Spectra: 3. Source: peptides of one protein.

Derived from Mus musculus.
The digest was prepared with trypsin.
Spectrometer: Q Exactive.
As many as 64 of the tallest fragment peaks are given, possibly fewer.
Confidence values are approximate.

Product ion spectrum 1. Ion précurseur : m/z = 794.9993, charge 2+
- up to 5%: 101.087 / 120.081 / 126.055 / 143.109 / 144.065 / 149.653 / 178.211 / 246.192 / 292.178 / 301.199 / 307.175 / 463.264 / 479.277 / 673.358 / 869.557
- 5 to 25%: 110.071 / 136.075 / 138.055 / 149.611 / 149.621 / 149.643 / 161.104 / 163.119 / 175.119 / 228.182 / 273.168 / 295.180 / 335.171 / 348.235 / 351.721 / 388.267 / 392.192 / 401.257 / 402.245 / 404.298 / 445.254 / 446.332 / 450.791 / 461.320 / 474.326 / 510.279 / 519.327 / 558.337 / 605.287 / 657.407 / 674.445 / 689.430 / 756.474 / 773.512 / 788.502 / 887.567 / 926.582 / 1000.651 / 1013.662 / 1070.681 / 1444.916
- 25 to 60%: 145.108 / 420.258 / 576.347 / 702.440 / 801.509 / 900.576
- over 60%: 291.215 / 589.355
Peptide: [iTRAQ4plex]-GK[iTRAQ4plex]DIVVLGVEK[iTRAQ4plex]
Probability: 0.99
What each peak is: 145.108 cleaved tag, 291.215 y1, 401.257 b5^2, 402.245 y2-18, 420.258 y2, 446.332 a2, 450.791 b6^2, 474.326 b2, 519.327 y3, 558.337 y4-18, 576.347 y4, 589.355 b3, 674.445 a4, 689.430 y5, 702.440 b4, 773.512 a5, 788.502 y6, 801.509 b5, 869.557 y7-18, 887.567 y7, 900.576 b6, 1000.651 y8, 1013.662 b7, 1070.681 b8

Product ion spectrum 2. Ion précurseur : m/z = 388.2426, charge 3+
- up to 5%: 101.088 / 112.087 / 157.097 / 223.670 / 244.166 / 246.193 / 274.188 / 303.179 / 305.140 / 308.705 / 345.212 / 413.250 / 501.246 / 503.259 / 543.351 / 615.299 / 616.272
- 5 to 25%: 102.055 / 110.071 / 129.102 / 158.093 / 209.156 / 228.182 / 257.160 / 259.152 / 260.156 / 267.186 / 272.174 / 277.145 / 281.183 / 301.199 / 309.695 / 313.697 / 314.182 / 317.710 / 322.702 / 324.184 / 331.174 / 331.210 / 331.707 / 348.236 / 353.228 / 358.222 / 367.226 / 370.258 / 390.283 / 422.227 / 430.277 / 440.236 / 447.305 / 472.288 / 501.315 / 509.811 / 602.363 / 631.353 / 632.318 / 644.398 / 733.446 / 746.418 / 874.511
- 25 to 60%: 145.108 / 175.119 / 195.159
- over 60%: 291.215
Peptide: [iTRAQ4plex]-K[iTRAQ4plex]GSTAVGVR
Probability: 0.99
What each peak is: 112.087 R-17 immonium, 145.108 cleaved tag, 158.093 y1-17, 175.119 y1, 209.156 b1^2, 257.160 y2-17, 274.188 y2, 281.183 b3^2, 314.182 y3-17, 322.702 b4-18^2, 331.210 y3, 331.707 b4^2, 358.222 b5-18^2, 367.226 b5^2, 413.250 y4-17, 430.277 y4, 501.315 y5, 543.351 b3-18, 602.363 y6, 644.398 b4-18, 733.446 b5, 746.418 y8

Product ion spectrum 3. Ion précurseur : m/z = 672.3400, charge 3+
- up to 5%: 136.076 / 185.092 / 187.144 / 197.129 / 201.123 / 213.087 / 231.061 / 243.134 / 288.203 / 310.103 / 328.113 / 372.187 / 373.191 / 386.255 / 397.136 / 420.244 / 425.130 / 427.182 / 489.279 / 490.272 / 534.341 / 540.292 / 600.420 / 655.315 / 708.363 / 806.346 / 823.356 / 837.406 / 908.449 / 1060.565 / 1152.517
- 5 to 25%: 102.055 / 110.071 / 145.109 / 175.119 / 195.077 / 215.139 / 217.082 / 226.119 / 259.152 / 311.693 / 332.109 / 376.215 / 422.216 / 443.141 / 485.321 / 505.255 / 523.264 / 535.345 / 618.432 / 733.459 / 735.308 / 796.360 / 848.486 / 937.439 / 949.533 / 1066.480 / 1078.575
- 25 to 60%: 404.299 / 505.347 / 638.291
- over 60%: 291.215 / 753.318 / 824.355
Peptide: [iTRAQ4plex]-NYTDDAIETDDLTIK[iTRAQ4plex]
Probability: 0.99
What each peak is: 102.055 E immonium, 136.076 Y immonium, 145.109 cleaved tag, 187.144 int(LT-28), 197.129 int(LT-18), 215.139 int(LT), 217.082 int(TD), 231.061 int(DD), 243.134 int(IE), 259.152 b1, 291.215 y1, 332.109 int(TDD), 404.299 y2, 422.216 b2, 505.255 b3-18, 505.347 y3, 523.264 b3, 600.420 y4-18, 618.432 y4, 638.291 b4, 733.459 y5, 735.308 b5-18, 753.318 b5, 796.360 a6, 806.346 b6-18, 824.355 b6, 848.486 y6, 937.439 b7, 949.533 y7, 1060.565 y8-18, 1066.480 b8, 1078.575 y8

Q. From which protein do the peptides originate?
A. Proteasome subunit alpha type-7 (Psma7, Q9Z2U0).

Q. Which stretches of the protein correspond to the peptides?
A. KGSTAVGVR (28-36), GKDIVVLGVEK (37-47), NYTDDAIETDDLTIK (175-189).

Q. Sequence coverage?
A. 35/248 residues (14%).